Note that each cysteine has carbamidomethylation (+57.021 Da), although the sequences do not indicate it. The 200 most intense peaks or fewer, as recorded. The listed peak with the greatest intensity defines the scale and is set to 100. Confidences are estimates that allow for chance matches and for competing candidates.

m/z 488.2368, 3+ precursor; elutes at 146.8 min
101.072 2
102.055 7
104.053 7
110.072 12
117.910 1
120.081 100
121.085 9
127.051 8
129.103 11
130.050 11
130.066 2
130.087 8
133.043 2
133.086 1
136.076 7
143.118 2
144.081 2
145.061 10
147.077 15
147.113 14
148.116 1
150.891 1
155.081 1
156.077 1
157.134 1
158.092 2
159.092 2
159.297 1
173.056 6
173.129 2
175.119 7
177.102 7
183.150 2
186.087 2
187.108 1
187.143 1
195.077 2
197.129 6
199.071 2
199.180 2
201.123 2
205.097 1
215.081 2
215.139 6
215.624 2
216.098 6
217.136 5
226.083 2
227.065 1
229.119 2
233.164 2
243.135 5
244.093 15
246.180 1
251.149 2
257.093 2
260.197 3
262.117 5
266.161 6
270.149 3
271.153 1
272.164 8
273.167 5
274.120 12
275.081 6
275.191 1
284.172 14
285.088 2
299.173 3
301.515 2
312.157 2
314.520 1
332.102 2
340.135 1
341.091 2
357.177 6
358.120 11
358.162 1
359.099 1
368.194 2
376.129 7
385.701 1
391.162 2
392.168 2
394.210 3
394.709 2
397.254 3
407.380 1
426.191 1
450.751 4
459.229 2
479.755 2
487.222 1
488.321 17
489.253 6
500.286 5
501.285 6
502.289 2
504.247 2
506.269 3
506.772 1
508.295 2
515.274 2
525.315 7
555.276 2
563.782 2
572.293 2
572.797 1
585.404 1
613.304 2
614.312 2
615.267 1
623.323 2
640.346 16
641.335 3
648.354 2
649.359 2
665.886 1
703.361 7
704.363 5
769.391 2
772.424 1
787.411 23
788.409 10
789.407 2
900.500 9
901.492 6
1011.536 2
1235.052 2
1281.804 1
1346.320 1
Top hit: DGFNELFDQLHK, 99%
Mods: none
Monoisotopic mass: 1461.6888 Da
Protein: 7-methylguanosine phosphate-specific 5'-nucleotidase (NT5C3B, Q5ZKF6)
Organism: Gallus gallus
Precursor neutral mass: 1461.689 Da
Residues the ladder does not order: D1-G2
Annotation: {"147.113": "y1", "284.172": "y2", "397.254": "y3", "525.315": "y4", "640.346": "y5", "787.411": "y6", "394.210": "y6^2", "900.500": "y7", "450.751": "y7^2", "515.274": "y8^2", "572.293": "y9^2", "173.056": "b2", "129.103": "y1-18", "130.087": "y1-17", "266.161": "y2-18", "508.295": "y4-17", "623.323": "y5-17", "312.157": "y5-17^2", "769.391": "y6-18", "385.701": "y6-17^2", "1011.536": "y8-18", "506.269": "y8-18^2", "563.782": "y9-17^2", "145.061": "a2", "177.102": "GF-28 internal", "205.097": "GF internal", "215.139": "EL-28 internal", "216.098": "NE-28 internal", "226.083": "NE-18 internal", "243.135": "EL internal", "244.093": "NE internal", "251.149": "LH internal", "262.117": "FN internal", "357.177": "NEL internal", "391.162": "FNE internal", "504.247": "FNEL internal", "101.072": "Q immonium", "102.055": "E immonium", "110.072": "H immonium", "120.081": "F immonium", "121.085": "F immonium iso1", "148.116": "y1 iso1", "394.709": "y6^2 iso1", "506.772": "y8-18^2 iso1", "572.797": "y9^2 iso1", "788.409": "y6 iso1", "789.407": "y6 iso2"}

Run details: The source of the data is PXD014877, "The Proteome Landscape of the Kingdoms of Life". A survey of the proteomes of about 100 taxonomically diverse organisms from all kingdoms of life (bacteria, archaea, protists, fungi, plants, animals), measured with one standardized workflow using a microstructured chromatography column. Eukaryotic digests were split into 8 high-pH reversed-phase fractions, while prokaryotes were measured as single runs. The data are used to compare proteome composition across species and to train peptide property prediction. Sample details: organism: Gallus gallus; fraction: high-pH fraction 7. For digestion, trypsin was used. Instrument = Q Exactive; fragmentation = HCD.